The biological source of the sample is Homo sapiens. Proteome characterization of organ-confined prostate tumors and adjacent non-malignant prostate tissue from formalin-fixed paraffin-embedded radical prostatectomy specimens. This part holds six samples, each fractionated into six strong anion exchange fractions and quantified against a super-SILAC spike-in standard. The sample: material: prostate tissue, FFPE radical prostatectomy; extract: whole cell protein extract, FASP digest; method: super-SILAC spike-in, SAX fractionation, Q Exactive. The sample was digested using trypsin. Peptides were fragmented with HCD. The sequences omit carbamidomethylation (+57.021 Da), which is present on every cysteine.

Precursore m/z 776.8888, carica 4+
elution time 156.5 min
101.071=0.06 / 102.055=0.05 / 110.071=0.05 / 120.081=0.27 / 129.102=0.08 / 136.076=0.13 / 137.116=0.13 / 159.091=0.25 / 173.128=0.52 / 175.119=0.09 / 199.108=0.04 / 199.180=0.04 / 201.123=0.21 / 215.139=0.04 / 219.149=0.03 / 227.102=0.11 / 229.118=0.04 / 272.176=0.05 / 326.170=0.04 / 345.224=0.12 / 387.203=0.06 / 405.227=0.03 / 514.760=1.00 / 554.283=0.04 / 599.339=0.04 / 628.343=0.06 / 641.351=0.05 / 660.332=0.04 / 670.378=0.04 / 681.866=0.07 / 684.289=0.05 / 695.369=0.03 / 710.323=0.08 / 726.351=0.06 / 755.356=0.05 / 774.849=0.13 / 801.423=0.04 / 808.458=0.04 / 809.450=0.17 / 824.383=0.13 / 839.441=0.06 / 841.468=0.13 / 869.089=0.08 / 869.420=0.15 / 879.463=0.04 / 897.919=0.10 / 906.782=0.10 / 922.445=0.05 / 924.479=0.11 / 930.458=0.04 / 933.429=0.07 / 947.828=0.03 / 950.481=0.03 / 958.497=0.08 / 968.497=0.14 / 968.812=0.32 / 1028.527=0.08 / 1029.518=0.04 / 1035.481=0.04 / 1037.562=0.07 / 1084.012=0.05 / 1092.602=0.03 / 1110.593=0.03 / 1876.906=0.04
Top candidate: TVWIARNPPGFAFVEFEDPRDAEDAVR - secure
PTMs: none
Theoretical neutral mass: 3103.5152 Da
Bond coverage: 16 of 26
Protein: Serine/arginine-rich splicing factor 7 (SRSF7, Q16629)
Position in protein: 39-65
Taxon: Homo sapiens
Neutral mass: 3103.526 Da
Residues whose order the peaks leave open: T1-V2, A5-N7, F16-D18, P19-D21, A22-D24, A25-V26
Peak assignments: 175.12 [y1] | 345.22 [y3] | 660.33 [y6] | 514.76 [y9++] | 710.32 [y12++] | 774.85 [y13++] | 824.38 [y14++] | 897.92 [y15++] | 933.43 [y16++] | 1035.48 [y18++] | 1084.01 [y19++] | 755.36 [y20+++] | 869.09 [y23+++] | 906.78 [y24+++] | 968.81 [y25+++] | 201.12 [b2] | 387.20 [b3] | 841.47 [b7] | 1092.60 [b10] | 173.13 [a2] | 229.12 [int. VE] | 102.06 [Imm-E] | 120.08 [Imm-F] | 159.09 [Imm-W] | 869.42 [y23+++ isotope]